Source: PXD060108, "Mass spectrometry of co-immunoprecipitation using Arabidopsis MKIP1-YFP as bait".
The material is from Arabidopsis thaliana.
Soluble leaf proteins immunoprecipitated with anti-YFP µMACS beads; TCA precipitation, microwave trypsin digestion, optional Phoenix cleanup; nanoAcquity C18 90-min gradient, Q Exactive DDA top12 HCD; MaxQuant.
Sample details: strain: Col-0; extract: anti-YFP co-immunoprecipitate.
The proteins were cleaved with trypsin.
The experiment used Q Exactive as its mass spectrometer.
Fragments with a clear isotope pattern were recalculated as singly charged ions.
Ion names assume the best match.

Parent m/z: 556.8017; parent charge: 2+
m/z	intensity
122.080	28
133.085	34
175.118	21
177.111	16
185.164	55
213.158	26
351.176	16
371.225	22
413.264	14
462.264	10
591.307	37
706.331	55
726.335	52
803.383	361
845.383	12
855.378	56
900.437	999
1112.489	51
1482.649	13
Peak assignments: 175.118 [y1 +R] | 462.264 [y4 +SSL] | 591.307 [y5 +E] | 706.331 [y6 +D] | 803.383 [y7 +P] | 900.437 [y8 +P] | 213.158 [b2 +VL] | 185.164 [a2]
Suggested sequence: VLPPDESSLR
Match confidence: 99%
Alternatives: -
Modifications: none
Chemical formula: C48H81N13O17
Monoisotopic mass: 1111.5873 Da
Mass error: +1.4 ppm
Backbone bonds with an ion: 6 of 9
Order taken from the database: V1-L2, S7-L9